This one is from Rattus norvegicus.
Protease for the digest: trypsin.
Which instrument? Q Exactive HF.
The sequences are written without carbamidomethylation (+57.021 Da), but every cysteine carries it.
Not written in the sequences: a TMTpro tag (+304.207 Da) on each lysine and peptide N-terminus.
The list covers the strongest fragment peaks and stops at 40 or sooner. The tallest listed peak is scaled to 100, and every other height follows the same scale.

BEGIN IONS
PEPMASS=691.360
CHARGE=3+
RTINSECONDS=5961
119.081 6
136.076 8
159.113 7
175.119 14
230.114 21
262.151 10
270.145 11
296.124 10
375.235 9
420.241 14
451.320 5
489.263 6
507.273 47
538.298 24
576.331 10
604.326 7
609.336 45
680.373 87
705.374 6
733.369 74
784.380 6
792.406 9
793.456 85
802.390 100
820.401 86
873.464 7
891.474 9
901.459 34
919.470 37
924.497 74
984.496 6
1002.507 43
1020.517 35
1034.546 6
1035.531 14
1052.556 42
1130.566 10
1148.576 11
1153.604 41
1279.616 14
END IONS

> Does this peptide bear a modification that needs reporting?
None to report.

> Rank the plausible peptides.
DSPESVTQMLAAYLSR
Confidence: high, 99%

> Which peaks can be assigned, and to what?
Y immonium (136.076), y1 (175.119), TQ internal (230.114), y2 (262.151), y3 (375.235), b1 (420.241), b2-H2O (489.263), b2 (507.273), y4 (538.298), a3 (576.331), b3 (604.326), y5 (609.336), y6 (680.373), a4 (705.374), b4 (733.369), a5 (792.406), y7 (793.456), b5-H2O (802.390), b5 (820.401), a6 (891.474), b6-H2O (901.459), b6 (919.470), y8 (924.497), b7-H2O (1002.507), b7 (1020.517), y9-H2O (1034.546), y9-NH3 (1035.531), y9 (1052.556), b8-H2O (1130.566), b8 (1148.576), y10 (1153.604), b9 (1279.616)

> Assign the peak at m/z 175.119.
The peak at m/z 175.119 is y1: the last residue (R), charge 1+.

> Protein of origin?
Rho GTPase activating protein 32 (Arhgap32, A0ABK0LN08), residues 231 to 246.